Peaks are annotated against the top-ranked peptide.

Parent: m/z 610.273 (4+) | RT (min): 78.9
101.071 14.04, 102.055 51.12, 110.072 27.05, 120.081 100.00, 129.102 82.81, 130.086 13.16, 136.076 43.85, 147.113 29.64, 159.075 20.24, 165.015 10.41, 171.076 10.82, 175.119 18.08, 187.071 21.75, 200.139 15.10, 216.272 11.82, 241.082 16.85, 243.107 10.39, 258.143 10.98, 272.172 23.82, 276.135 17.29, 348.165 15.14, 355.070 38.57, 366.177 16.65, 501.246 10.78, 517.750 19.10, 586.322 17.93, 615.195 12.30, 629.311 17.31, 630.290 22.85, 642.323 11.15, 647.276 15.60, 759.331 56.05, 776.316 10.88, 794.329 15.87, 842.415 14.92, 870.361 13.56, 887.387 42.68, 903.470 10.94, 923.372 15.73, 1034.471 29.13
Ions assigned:
* 147.113 = y1 +K
* 642.323 = y5
* 842.415 = y7 +AE
* 629.311 = y11(2+)
* 887.387 = y15(2+)
* 366.177 = b3 +EVH
* 794.329 = b7
* 923.372 = b8 +E
* 129.102 = y1-H2O
* 130.086 = y1-NH3
* 258.143 = y2-NH3
* 348.165 = b3-H2O
* 647.276 = b6-H2O
* 776.316 = b7-H2O
* 102.055 = a1
* 159.075 = internal DA-CO
* 187.071 = internal DA
* 200.139 = internal KA
* 101.071 = immonium Q
* 110.072 = immonium H
* 120.081 = immonium F
* 136.076 = immonium Y
Interpretation: EVHPSDEEEEDATKAEGFYQK, probability 90%
Modified residues: none; Calculated mass: 2437.0557 Da; Matched intensity: 63%; Backbone bonds with an ion: 8 of 20; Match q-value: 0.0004; Taxon: Homo sapiens; Neutral mass: 2437.063 Da; Specificity: one end was not made by the enzyme; Stretches of unproven order: E1-H3, P4-D6, D11-K14, A15-E16, G17-Q20

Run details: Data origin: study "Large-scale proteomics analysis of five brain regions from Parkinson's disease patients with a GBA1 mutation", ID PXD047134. The sample comes from Homo sapiens. Recorded for this sample: material: brain tissue; clinical group: idiopathic Parkinson's disease. The digest was prepared with trypsin. Fragmentation was carried out by HCD, with Q Exactive HF as the instrument.